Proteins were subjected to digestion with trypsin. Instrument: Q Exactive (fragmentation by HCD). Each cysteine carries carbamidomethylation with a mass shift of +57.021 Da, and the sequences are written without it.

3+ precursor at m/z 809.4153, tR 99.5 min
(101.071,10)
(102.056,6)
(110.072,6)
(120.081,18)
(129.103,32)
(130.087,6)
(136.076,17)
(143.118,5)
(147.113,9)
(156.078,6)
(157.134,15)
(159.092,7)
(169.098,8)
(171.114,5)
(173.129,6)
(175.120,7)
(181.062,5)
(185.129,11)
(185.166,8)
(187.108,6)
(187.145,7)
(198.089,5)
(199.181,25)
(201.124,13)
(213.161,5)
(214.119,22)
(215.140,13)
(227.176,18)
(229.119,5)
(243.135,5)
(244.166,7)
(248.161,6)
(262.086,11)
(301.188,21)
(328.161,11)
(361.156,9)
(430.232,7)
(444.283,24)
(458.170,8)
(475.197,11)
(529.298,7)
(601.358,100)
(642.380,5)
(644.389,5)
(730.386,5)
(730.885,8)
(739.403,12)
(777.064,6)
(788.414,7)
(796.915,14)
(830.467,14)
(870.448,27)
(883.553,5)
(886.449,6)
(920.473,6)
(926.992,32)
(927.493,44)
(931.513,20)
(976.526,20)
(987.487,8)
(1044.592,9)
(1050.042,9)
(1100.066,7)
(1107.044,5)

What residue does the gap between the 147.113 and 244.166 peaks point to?
Spacing 97.053 -> proline (P), residue mass 97.053.

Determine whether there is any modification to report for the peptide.
Yes; oxidation on M4.

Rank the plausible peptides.
VNNM(+15.99)VLFDQSTYDKLLVEGPK, probability 0.99

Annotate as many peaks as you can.
147.113 y1, 244.166 y2, 301.188 y3, 430.232 y4, 529.298 y5, 642.380 y6, 883.553 y8, 739.403 y13^2, 796.915 y14^2, 870.448 y15^2, 926.992 y16^2, 976.526 y17^2, 1050.042 y18^2, 214.119 b2, 328.161 b3, 475.197 b4, 129.103 y1-H2O, 130.087 y1-NH3, 730.386 y13-H2O^2, 730.885 y13-NH3^2, 458.170 b4-NH3, 361.156 internal NM(+15.99)V, 101.071 Q immonium, 102.056 E immonium, 120.081 F immonium, 136.076 Y immonium, 927.493 y16^2+i
Likely co-fragmented peptide: LLEGDPLKIDQSALTGESLPVTK (3+, m/z 808.78): 227.176 b2, 248.161 y2, 444.283 y4, 830.467 y8, 931.513 y9, 1044.592 y10